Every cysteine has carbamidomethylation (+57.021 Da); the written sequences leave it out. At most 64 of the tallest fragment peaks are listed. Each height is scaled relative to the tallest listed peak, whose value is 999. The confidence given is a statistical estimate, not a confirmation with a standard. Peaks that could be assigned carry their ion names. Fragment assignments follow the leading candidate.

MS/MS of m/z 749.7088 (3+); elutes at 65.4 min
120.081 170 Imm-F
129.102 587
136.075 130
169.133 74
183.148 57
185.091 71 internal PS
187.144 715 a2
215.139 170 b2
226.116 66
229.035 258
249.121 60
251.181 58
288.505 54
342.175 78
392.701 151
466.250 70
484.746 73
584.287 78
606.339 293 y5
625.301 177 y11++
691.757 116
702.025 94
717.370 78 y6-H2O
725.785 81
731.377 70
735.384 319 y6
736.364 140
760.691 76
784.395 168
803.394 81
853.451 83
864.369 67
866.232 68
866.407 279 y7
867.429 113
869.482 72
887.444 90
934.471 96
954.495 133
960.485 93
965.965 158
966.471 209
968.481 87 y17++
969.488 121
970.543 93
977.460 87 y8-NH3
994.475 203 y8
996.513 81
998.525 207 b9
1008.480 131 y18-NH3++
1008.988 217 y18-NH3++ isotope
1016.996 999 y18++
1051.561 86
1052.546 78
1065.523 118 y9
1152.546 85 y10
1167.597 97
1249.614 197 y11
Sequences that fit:
* TLPARTQETPSAQMEGFLNR (0.90)
Modified residues: none; Elemental formula: C95H155N29O32S; Matched intensity: 51%; Backbone bonds with an ion: 9 of 19; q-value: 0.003; Protein: Spectrin beta chain, non-erythrocytic 1 (SPTBN1, Q01082); Residues: 2187-2206; Organism: Homo sapiens; Order taken from the database: T1-L2, A4-T9, G16-R20

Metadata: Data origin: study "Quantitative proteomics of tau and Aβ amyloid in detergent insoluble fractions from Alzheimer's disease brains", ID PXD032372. The analysed material came from Homo sapiens. Recorded for this sample: material: frontal cortex; clinical group: Alzheimer's disease. Protease used: Lys-N. Acquisition details: instrument Orbitrap Eclipse, fragmentation HCD.